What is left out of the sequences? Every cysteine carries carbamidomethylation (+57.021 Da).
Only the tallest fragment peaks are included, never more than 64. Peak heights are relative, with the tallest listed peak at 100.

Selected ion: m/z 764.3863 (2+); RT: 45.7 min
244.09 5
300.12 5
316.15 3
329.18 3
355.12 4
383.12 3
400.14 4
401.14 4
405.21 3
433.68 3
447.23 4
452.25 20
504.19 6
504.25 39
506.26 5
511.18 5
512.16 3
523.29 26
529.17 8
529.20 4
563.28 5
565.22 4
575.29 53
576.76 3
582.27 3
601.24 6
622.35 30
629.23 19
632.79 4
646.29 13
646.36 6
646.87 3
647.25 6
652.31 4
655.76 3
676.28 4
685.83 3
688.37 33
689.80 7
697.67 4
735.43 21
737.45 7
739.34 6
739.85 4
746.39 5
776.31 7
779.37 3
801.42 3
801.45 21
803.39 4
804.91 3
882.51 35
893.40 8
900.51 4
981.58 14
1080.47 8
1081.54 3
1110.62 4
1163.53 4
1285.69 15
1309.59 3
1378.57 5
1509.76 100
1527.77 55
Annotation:
1527.77: precursor
882.51: y8
622.35: y6
523.29: y5
735.43: y7
452.25: y4
629.23: b6-17
981.58: y9
776.31: b7-17
506.26: y5-17
244.09: b2
529.20: b5-18
400.14: b4-18
1110.62: y10
329.18: internal VATG
316.15: internal SEV
Putative peptide: QDSSEVFLVATGFK - firm, 99%
Mods: none
Chemical formula: C69H106N16O23
Precursor error: -2.4 ppm
Matched intensity: 36%
Bonds covered: 8 of 13
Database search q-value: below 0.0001
Neutral mass: 1526.758 Da
Residues the ladder does not order: Q1-D2, T11-K14

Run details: The sample was taken from Caulobacter vibrioides NA1000. Sample conditions: strain: NA1000; medium: PYE. Proteins were subjected to digestion with trypsin. Instrument: timsTOF Pro.